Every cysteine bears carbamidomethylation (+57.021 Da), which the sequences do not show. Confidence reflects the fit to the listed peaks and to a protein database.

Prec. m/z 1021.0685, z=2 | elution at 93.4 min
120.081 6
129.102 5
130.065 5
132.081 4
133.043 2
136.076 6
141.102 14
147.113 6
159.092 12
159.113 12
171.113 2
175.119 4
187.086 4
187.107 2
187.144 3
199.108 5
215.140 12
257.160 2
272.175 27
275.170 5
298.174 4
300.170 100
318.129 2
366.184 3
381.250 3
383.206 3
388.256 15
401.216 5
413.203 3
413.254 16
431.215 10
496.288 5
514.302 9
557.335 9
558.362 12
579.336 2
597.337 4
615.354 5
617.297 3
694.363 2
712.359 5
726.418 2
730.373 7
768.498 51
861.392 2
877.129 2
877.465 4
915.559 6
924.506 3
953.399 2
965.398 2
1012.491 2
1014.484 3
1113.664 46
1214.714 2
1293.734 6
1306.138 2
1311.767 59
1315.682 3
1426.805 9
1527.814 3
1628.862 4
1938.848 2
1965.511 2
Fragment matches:
147.113: y1 +K
275.170: y2 +Q
388.256: y3 +L
558.362: y5 +GI
768.498: y7 +PI
915.559: y8 +F
1113.664: y10 +PT
557.335: y10^2
1214.714: y11 +T
1311.767: y12 +P
1426.805: y13 +D
1527.814: y14 +T
1628.862: y15 +T
300.170: b2 +LW
413.254: b3 +I
514.302: b4 +T
615.354: b5 +T
730.373: b6 +D
129.102: y1-H2O
257.160: y2-H2O
1293.734: y12-H2O
496.288: b4-H2O
597.337: b5-H2O
712.359: b6-H2O
272.175: a2
171.113: internal IG
187.144: internal IT-CO
199.108: internal PT
215.140: internal IT
318.129: internal TTD
381.250: internal PIGI
383.206: internal WIT-H2O
401.216: internal WIT
431.215: internal ITTD
120.081: Imm-F
159.092: Imm-W
Top candidate: LWITTDPTPTFPIGILQK
Probability correct: 99%
Modifications: none
Formula: C98H153N21O26
Monoisotopic mass: 2040.1296 Da
Precursor mass error: -3.5 ppm
Explained intensity: 82%
Cleavages seen: 13 of 17
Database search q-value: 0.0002
Observed mass: 2040.122 Da

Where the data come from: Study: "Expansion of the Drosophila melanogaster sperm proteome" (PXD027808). Origin (species): Drosophila melanogaster. Digestion enzyme: trypsin. Which instrument? Q Exactive.